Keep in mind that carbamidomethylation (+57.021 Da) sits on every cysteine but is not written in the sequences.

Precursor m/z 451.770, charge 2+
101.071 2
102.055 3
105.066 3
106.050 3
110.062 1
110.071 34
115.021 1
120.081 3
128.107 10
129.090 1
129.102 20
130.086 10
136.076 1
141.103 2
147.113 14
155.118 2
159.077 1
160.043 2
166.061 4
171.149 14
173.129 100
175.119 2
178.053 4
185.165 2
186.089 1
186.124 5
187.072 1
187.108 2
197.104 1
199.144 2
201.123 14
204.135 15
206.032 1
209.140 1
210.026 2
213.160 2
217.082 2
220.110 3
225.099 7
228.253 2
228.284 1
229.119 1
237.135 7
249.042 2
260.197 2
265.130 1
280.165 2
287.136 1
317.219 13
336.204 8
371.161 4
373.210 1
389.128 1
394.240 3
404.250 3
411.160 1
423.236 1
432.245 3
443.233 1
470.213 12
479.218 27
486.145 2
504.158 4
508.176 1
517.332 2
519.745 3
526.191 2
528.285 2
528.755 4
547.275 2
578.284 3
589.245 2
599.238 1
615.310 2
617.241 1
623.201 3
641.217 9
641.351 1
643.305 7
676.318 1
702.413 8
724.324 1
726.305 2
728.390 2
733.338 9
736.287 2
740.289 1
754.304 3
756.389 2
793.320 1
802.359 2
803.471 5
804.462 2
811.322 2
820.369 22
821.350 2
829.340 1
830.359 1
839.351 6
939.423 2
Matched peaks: y1 +K at 147.113, y2 +L at 260.197, y3 +G at 317.219, y4 +S at 404.250, y5 +I at 517.332, y7 +GQ at 702.413, y8 +T at 803.471, b2 +VT at 201.123, y1-H2O at 129.102, y1-NH3 at 130.086, a2 at 173.129, TGQ internal at 287.136, Q immonium at 101.071
Peptide: VTGQISGLK, 99%
Mods: none
Molecular formula: C39H71N11O13
Explained intensity: 37%
Backbone bonds with an ion: 7 of 8
Observed mass: 901.525 Da
Order taken from the database: G3-Q4

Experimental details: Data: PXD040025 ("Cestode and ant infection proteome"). Sample source (organism): Temnothorax nylanderi. Haemolymph in ammonium bicarbonate, reduced (DTT), alkylated (iodoacetamide), LysC/trypsin digested, C18 StageTip; nanoLC 50 cm C18, 90 min gradient, Orbitrap Exploris 480 Top20 DDA with HCD. The protein sample was treated with trypsin for digestion. The data were collected using HCD fragmentation.